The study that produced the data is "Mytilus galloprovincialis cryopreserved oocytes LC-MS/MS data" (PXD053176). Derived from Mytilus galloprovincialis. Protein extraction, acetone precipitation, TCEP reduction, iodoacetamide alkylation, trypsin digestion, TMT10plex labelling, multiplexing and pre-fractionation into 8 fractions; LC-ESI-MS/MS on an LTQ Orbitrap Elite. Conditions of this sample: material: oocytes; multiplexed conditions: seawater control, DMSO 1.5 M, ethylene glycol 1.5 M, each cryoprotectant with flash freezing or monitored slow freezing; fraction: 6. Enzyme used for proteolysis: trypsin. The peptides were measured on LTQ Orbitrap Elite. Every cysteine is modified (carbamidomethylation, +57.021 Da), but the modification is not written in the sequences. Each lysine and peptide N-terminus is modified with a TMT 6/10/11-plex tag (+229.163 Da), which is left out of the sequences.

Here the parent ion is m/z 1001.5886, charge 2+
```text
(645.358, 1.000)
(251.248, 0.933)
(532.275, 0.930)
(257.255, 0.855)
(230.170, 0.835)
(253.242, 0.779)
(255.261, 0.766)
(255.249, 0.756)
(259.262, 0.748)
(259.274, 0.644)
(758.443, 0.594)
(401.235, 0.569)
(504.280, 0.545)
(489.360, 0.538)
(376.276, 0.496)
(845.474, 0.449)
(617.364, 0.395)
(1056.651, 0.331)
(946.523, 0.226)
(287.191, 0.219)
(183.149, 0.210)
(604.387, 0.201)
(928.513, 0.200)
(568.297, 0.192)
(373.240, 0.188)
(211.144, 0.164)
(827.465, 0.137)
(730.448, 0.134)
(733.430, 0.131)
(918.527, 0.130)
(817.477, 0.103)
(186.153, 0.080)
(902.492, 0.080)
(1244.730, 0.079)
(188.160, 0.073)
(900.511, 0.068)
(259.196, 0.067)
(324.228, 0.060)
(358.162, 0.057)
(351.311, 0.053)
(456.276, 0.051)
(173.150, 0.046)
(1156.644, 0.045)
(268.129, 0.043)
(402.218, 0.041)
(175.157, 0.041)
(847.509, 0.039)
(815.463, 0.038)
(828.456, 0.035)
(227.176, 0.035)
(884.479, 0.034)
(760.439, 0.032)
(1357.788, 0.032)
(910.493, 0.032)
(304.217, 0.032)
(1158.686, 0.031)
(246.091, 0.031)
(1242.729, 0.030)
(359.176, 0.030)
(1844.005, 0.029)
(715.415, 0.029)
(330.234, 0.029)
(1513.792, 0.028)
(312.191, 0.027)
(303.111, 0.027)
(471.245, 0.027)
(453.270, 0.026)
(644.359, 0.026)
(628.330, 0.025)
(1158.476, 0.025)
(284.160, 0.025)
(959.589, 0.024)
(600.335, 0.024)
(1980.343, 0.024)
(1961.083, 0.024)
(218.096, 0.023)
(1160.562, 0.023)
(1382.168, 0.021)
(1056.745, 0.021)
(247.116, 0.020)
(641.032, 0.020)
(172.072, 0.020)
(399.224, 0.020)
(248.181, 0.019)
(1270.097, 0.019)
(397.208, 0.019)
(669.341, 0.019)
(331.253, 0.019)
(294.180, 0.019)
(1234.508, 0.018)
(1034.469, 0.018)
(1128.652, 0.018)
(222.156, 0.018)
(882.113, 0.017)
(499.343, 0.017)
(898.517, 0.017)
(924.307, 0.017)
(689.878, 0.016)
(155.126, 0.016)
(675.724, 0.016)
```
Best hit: GNMLLSTPILEDIK
Probability: 99%
Modifications: only the fixed ones | Formula: C84[13C]8H158N18[15N]2O26S | Monoisotopic mass: 2001.1586 Da | Explained intensity: 57% | Backbone bonds with an ion: 12 of 13 | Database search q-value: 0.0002 | Precursor neutral mass: 2001.163 Da | Stretches of unproven order: none
Marked peaks: 376.276 y1; 489.360 y2; 604.387 y3; 733.430 y4; 959.589 y6; 1056.651 y7; 1244.730 y9; 287.191 b1; 401.235 b2; 532.275 b3; 645.358 b4; 758.443 b5; 845.474 b6; 946.523 b7; 715.415 y4-H2O; 628.330 b4-NH3; 827.465 b6-H2O; 828.456 b6-NH3; 928.513 b7-H2O; 259.196 a1; 373.240 a2; 504.280 a3; 617.364 a4; 730.448 a5; 817.477 a6; 918.527 a7; 183.149 int(PI-CO); 211.144 int(PI); 218.096 int(NM-CO); 227.176 int(LL); 246.091 int(NM); 294.180 int(TPI-H2O); 312.191 int(TPI); 324.228 int(PIL); 358.162 int(LED); 359.176 int(NML); 399.224 int(LSTP); 453.270 int(PILE); 471.245 int(ILED); 568.297 int(PILED); 230.170 cleaved tag